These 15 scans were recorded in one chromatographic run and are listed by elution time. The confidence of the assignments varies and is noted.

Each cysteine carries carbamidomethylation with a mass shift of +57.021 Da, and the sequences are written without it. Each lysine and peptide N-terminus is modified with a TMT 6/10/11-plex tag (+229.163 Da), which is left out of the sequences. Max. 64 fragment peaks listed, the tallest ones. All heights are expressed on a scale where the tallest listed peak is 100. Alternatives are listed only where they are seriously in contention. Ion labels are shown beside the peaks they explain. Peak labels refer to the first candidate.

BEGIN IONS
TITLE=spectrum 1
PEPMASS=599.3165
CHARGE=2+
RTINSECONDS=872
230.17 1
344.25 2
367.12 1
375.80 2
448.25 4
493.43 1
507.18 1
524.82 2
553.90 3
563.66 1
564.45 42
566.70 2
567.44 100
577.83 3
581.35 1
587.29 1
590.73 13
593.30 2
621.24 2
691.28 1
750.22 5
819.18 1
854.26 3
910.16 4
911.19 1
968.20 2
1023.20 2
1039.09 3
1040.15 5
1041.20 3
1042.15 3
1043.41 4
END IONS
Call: QYM(ox)QLGGR [60%] or GSGYRCIR [5%]
The fragments do not clearly separate these candidates.

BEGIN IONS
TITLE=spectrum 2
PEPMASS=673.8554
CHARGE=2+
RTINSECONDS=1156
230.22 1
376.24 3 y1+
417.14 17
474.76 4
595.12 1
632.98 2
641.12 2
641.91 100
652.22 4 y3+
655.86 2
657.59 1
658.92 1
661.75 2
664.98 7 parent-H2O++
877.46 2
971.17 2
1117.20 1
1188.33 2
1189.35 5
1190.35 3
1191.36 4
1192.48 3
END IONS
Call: SGFSSM(ox)EK [90%]

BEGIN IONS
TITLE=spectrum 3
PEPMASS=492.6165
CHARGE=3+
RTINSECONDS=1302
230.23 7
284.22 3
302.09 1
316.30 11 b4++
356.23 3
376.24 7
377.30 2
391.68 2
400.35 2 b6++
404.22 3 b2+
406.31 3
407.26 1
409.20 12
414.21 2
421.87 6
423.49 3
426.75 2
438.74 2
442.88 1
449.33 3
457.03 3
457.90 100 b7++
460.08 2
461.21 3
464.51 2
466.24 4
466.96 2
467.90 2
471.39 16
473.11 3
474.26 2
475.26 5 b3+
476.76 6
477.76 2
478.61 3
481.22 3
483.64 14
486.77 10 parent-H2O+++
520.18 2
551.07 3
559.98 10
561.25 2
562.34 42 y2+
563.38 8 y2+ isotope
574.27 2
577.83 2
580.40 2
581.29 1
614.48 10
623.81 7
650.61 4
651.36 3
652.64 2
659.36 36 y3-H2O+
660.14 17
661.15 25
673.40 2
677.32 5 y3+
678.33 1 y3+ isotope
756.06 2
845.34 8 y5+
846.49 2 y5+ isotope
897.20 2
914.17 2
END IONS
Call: SSARPADWK [99%]

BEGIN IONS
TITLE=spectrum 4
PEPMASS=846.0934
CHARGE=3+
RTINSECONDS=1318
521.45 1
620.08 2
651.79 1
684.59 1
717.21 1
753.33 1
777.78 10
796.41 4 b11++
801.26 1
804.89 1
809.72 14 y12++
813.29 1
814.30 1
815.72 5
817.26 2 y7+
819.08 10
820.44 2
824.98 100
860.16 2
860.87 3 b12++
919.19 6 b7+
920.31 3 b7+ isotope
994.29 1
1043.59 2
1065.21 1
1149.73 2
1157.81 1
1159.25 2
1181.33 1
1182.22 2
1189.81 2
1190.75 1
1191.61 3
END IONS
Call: NSGTQSDGEEKQPGLVM(ox)ER [90%]

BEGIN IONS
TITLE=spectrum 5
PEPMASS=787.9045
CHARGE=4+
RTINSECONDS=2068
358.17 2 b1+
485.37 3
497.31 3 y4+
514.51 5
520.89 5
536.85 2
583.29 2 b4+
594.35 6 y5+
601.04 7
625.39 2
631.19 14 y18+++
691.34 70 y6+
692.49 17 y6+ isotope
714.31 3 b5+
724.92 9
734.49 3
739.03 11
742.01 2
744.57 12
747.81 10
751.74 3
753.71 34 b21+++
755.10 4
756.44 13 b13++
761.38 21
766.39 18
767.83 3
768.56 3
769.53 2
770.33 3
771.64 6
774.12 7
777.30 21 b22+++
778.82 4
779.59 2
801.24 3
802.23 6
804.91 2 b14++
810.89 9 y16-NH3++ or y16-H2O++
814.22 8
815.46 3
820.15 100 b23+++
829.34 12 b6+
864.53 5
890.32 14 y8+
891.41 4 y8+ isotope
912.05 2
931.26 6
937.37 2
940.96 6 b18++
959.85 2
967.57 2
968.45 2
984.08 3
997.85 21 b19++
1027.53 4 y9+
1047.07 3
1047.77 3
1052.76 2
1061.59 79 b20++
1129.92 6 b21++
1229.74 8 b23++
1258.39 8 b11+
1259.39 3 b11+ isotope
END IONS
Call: QGPAMDGTAAEPRPGAGSLQHAQPPPQPR [99%]

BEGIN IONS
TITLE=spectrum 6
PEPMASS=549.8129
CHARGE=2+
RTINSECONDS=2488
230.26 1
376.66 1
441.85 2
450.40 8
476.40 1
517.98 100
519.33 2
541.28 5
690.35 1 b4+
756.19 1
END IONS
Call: LSLM(ox)YAR [90%]

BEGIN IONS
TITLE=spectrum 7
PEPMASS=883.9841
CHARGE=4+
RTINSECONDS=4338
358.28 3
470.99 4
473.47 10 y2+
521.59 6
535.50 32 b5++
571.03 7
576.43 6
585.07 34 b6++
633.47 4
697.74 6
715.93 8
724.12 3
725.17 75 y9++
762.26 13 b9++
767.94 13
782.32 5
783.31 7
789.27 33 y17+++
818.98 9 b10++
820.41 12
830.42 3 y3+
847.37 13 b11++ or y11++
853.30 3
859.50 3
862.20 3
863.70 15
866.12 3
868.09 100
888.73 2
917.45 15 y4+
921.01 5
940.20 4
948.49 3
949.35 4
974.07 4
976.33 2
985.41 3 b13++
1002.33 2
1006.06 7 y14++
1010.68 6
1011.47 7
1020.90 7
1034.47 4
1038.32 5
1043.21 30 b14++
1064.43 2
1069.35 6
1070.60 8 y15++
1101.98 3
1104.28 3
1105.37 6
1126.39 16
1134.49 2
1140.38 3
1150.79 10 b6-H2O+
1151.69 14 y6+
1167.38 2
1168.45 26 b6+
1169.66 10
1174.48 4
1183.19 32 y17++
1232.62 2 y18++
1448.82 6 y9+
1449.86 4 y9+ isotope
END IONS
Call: QKPQEVPQENGM(ox)EDPSISFSKPK [99%]

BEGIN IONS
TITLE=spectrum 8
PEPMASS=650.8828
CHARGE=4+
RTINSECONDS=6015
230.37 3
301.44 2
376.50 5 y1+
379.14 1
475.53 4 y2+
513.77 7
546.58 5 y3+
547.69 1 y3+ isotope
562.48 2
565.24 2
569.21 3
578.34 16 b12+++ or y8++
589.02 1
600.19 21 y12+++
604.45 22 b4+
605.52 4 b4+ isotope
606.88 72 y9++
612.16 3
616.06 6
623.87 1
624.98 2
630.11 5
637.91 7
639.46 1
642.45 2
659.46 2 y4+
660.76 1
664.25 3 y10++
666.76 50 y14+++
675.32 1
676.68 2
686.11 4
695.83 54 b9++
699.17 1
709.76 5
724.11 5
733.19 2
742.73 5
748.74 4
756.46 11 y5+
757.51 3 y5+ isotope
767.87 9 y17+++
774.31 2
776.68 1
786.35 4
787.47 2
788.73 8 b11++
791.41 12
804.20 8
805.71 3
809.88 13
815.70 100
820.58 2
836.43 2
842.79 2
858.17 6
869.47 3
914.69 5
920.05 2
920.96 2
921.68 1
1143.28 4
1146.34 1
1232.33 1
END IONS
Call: AMGDAEIKDGERLPLAVK [99%]

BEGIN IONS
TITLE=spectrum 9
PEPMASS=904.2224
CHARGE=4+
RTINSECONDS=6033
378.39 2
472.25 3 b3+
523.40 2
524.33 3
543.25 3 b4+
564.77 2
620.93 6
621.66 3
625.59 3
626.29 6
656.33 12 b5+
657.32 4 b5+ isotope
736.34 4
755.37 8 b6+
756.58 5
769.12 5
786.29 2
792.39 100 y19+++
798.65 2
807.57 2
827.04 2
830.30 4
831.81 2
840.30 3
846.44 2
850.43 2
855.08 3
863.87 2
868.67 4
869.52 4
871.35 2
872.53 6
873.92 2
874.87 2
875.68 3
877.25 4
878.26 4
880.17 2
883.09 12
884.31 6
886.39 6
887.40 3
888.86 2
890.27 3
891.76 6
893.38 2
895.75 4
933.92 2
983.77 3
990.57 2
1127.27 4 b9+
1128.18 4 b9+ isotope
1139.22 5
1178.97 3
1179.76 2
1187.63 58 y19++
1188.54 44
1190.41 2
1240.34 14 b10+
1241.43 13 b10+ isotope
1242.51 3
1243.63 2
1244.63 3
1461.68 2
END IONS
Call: GGQAIVEDQIPPSNLETVPVENNHGFHEK [99%]

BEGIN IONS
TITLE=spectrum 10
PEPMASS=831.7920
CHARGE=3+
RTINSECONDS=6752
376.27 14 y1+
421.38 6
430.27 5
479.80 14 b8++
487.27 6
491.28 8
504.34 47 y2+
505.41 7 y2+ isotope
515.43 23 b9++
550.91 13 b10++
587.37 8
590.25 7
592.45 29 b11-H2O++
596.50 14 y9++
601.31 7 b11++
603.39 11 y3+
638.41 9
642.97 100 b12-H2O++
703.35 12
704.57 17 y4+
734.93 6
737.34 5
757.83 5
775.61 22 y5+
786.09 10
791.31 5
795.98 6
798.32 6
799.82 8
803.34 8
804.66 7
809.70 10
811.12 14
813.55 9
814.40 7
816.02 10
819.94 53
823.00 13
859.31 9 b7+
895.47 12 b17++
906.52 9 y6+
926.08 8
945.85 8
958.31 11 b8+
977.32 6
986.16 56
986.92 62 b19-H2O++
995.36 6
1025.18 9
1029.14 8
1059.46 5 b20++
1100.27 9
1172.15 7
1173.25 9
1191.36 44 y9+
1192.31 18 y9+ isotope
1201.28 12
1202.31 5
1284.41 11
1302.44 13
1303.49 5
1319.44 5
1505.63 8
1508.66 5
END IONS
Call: VASVDSAVAATTPTSMATVQK [99%]

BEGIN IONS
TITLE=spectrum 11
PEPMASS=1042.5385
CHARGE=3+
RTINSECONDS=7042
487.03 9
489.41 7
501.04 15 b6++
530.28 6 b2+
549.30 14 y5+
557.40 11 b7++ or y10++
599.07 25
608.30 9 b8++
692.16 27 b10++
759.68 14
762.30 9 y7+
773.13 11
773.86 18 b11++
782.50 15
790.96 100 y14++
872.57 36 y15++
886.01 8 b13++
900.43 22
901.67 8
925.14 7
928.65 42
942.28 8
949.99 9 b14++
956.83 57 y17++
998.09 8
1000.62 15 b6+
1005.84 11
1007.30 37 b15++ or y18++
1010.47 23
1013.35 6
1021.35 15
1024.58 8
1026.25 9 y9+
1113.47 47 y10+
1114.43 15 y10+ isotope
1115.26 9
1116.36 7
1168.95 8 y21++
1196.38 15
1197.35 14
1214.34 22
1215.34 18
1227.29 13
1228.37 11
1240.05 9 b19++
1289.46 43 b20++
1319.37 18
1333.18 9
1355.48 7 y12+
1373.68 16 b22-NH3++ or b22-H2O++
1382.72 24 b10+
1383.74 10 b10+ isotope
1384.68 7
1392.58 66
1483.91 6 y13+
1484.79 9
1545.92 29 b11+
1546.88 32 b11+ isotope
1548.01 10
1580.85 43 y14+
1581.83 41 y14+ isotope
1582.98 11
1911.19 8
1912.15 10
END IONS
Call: YHLM(ox)PIITPAYPQQNSTYNVSVSTR [99%]

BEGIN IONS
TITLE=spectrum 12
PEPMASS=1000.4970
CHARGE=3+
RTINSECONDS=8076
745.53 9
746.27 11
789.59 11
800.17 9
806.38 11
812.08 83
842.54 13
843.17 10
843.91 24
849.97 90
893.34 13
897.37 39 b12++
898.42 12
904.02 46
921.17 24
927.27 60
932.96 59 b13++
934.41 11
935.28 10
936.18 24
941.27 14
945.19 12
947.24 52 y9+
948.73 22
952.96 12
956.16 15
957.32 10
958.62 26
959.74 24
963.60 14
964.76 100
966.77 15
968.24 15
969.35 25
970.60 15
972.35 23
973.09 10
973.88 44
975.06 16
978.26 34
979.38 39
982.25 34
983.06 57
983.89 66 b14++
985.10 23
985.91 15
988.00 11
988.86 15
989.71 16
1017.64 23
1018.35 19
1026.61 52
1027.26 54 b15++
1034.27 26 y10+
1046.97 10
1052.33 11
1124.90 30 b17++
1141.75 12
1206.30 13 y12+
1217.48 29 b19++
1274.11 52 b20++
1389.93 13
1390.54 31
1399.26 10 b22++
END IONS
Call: DKEETEGNESSEATSPVNAIYSLA [90%]

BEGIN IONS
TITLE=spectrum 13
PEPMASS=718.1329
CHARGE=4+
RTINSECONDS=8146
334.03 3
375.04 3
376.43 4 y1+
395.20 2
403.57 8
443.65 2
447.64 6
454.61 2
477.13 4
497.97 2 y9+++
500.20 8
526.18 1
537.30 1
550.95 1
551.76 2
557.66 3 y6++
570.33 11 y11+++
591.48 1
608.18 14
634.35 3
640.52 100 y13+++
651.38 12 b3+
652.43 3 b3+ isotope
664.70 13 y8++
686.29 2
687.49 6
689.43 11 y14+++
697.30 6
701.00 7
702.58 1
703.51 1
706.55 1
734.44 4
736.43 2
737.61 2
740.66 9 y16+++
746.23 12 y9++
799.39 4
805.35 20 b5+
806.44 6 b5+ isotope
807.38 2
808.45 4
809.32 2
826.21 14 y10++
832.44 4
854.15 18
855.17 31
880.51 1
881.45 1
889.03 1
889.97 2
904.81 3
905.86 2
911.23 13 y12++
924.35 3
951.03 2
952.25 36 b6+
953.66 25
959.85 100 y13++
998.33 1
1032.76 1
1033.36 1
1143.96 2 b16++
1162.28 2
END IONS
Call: FCNPGFPIGCYITDKGHAK [99%]

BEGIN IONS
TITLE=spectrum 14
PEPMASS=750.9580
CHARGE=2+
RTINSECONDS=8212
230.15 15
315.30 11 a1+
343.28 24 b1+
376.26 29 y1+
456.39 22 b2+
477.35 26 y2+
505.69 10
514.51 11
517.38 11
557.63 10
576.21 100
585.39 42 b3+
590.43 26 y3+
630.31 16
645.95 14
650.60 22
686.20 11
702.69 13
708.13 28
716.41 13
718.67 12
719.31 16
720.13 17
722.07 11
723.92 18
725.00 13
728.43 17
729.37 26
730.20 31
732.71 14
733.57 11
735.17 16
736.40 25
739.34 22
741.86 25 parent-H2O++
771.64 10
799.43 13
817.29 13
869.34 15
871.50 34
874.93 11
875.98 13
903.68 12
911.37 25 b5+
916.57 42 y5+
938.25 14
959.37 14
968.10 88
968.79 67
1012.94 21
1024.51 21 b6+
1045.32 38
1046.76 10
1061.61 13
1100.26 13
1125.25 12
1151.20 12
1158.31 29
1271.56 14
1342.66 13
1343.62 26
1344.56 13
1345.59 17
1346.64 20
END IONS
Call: LIEYYLTK [99%]

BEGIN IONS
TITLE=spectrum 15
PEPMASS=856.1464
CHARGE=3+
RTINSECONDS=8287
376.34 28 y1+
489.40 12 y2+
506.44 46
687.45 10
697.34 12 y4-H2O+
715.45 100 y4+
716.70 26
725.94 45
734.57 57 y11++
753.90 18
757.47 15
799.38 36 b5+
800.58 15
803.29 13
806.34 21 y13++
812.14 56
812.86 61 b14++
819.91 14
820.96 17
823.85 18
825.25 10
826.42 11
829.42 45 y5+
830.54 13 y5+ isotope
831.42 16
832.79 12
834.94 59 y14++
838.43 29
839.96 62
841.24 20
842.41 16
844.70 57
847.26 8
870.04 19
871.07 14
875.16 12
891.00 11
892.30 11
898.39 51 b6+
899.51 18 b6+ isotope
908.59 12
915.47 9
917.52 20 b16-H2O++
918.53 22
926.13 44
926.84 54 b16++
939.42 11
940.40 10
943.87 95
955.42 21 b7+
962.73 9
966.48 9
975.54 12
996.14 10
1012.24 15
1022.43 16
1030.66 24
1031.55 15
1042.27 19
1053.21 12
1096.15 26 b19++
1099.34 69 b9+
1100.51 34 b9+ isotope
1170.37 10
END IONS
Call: YLPPVVGGSPAEQVNNPELK [99%]

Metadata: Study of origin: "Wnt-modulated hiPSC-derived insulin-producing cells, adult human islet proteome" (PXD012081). Sample from Homo sapiens. Sample conditions: run type: fraction series; material: hiPSC-derived pancreatic endocrine cells and adult pancreatic islets (mixed in TMT pool); extract: basic pH reversed-phase peptide fraction. Cleaved with trypsin. Peptides were fragmented with CID and the spectra were recorded on Orbitrap Fusion. Fragment m/z values are accurate only to about 0.5.